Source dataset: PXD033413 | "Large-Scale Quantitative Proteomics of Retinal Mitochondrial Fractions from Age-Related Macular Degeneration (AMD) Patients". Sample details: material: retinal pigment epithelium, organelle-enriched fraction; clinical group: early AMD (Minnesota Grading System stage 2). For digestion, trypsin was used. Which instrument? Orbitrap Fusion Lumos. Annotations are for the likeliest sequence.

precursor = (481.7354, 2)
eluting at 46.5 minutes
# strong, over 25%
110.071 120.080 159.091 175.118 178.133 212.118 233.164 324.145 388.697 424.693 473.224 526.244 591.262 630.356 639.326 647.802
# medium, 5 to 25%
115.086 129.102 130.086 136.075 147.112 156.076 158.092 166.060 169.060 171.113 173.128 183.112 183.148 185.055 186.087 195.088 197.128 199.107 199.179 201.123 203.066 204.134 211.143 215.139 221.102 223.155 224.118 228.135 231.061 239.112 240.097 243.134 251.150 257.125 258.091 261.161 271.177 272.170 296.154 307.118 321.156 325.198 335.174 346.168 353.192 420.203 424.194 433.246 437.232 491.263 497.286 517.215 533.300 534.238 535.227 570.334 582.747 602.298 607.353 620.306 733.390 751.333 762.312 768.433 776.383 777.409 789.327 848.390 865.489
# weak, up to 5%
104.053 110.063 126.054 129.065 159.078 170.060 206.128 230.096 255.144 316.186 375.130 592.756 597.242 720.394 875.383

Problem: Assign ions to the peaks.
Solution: {"104.053": "Imm-M", "110.071": "Imm-H", "136.075": "Imm-Y", "158.092": "y(1)-NH3", "159.091": "Imm-W", "175.118": "y(1)", "296.154": "a(2)", "321.156": "y(2)-NH3", "324.145": "b(2)", "388.697": "y(6)²⁺", "437.232": "b(3)", "473.224": "precursor-NH3²⁺", "526.244": "y(4)", "639.326": "y(5)", "776.383": "y(6)"}

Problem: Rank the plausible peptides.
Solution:
  WHLGMYR (0.95)

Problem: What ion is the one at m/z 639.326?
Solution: m/z 639.326: y(5), the last 5 residues (LGMYR), charge 1+.

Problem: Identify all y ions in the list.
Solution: y1, y4, y5 and y6.

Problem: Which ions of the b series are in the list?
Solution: b2 and b3.

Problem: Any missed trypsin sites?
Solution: Count: 0.